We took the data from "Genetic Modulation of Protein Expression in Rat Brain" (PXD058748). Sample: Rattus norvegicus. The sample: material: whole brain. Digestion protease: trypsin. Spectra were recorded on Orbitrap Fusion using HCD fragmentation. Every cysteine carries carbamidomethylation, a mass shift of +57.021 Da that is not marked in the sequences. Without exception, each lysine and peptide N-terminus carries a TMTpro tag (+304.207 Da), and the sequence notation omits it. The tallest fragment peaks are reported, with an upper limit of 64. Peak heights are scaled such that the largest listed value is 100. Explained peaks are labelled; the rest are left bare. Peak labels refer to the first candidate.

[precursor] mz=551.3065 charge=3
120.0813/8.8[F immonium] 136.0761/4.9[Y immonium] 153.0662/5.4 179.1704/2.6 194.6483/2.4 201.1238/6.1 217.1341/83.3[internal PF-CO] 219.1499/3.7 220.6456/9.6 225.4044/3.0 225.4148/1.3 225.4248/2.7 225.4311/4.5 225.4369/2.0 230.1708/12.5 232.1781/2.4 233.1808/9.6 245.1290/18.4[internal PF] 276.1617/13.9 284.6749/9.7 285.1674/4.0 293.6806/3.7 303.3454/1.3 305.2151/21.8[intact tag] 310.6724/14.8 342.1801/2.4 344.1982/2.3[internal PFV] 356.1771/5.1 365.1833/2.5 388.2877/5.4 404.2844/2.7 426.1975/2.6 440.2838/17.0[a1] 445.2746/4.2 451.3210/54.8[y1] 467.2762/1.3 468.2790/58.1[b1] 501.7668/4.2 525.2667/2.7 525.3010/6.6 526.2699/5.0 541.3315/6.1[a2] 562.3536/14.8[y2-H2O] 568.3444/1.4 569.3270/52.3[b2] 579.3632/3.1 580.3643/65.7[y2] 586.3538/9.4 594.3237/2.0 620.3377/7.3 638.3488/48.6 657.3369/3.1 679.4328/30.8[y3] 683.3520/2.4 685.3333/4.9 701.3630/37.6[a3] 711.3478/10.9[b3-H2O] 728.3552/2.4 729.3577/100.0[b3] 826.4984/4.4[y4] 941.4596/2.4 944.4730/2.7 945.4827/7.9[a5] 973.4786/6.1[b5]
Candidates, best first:
- YTCPFVEK	99%
Monoisotopic mass: 1650.8937 Da
Precursor mass error: +2.4 ppm
Neutral mass: 1650.898 Da